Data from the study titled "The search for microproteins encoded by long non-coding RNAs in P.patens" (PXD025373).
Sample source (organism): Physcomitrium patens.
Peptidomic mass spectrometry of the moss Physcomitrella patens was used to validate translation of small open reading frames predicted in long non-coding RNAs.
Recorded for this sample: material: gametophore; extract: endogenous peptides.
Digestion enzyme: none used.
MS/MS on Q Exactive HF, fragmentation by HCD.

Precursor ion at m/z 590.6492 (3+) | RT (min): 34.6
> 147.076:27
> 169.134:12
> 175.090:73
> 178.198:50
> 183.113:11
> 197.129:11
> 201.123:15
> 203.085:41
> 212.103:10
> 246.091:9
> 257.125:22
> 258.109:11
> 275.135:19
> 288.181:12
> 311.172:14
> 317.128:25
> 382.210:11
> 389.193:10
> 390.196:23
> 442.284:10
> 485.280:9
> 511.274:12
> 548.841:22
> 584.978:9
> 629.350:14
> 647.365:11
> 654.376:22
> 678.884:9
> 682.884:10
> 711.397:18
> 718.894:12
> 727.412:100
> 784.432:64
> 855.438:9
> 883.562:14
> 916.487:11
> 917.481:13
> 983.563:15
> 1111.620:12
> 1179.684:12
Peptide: AMNPVAAAKSKAGQAVQGA (confidence 90%)
Modifications: none
Bonds covered: 7 of 18
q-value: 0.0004
Taxon: Physcomitrium patens
Residues whose order the peaks leave open: A1-M2, A6-K9, S10-V16, G18-A19
Peak annotations:
> 147.076:27 = y2+
> 169.134:12 = int(PV-CO)
> 175.090:73 = a2+
> 178.198:50 = ?
> 183.113:11 = ?
> 197.129:11 = int(PV)
> 201.123:15 = ?
> 203.085:41 = b2+
> 212.103:10 = int(NP)
> 246.091:9 = int(MN)
> 257.125:22 = y3-H2O+
> 258.109:11 = y3-NH3+
> 275.135:19 = y3+
> 288.181:12 = ?
> 311.172:14 = int(NPV)
> 317.128:25 = b3+
> 382.210:11 = int(NPVA)
> 389.193:10 = ?
> 390.196:23 = ?
> 442.284:10 = ?
> 485.280:9 = ?
> 511.274:12 = ?
> 548.841:22 = ?
> 584.978:9 = p-NH3+++
> 629.350:14 = y14++
> 647.365:11 = ?
> 654.376:22 = ?
> 678.884:9 = y15++
> 682.884:10 = ?
> 711.397:18 = ?
> 718.894:12 = y16-NH3++
> 727.412:100 = y16++
> 784.432:64 = y17++
> 855.438:9 = ?
> 883.562:14 = ?
> 916.487:11 = y10+
> 917.481:13 = ?
> 983.563:15 = ?
> 1111.620:12 = ?
> 1179.684:12 = ?